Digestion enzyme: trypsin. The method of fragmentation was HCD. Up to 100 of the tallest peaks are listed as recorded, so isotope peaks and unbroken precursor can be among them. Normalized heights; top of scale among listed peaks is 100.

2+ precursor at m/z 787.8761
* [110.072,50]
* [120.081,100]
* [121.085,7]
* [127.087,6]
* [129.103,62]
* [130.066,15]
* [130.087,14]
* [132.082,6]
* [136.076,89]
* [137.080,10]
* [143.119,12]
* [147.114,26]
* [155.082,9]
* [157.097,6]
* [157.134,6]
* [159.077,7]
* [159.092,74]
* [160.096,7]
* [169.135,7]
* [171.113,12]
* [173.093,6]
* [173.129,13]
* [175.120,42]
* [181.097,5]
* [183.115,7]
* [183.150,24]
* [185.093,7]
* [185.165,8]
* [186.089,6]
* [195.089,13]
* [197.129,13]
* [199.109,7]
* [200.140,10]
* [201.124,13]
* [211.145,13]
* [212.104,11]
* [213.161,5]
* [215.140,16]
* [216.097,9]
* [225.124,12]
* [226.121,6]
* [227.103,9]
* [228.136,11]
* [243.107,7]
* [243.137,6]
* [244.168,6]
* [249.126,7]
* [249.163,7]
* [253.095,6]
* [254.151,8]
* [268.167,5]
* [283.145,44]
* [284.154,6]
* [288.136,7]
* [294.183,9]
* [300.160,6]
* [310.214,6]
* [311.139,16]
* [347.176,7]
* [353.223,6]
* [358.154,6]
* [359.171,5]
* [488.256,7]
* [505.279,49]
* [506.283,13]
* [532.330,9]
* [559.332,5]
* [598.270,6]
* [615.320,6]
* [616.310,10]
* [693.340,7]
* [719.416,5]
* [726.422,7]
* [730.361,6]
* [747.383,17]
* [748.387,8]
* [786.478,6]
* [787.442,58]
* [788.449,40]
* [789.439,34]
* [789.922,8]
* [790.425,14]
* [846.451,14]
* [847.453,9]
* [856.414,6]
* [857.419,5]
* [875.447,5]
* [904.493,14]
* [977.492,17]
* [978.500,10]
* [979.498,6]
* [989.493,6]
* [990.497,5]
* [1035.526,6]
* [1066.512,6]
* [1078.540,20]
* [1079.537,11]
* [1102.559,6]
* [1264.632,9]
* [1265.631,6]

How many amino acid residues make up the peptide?
Number of residues: 12.

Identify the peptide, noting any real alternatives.
YFWTMVNQPNFK
Match confidence: 0.99

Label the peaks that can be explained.
120.081,imm F
121.085,imm F isotope
129.103,y1-H2O
130.087,y1-NH3
136.076,imm Y
137.080,imm Y isotope
147.114,y1
159.092,imm W
160.096,imm W isotope
212.104,internal PN
226.121,internal QP
283.145,a2
288.136,internal WT
294.183,y2
311.139,b2
359.171,internal PNF
488.256,y4-NH3
505.279,y4
506.283,y4 isotope
598.270,b4
616.310,y5-NH3
730.361,y6-NH3
747.383,y6
748.387,y6 isotope
846.451,y7
847.453,y7 isotope
977.492,y8
978.500,y8 isotope
979.498,y8 2nd isotope
1078.540,y9
1079.537,y9 isotope
1264.632,y10
1265.631,y10 isotope

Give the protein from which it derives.
Elongation factor 1-gamma 2 (CFC21_110084, A0A9R1MMB9), residues 189 to 200 (other genes whose proteins hold it: 4).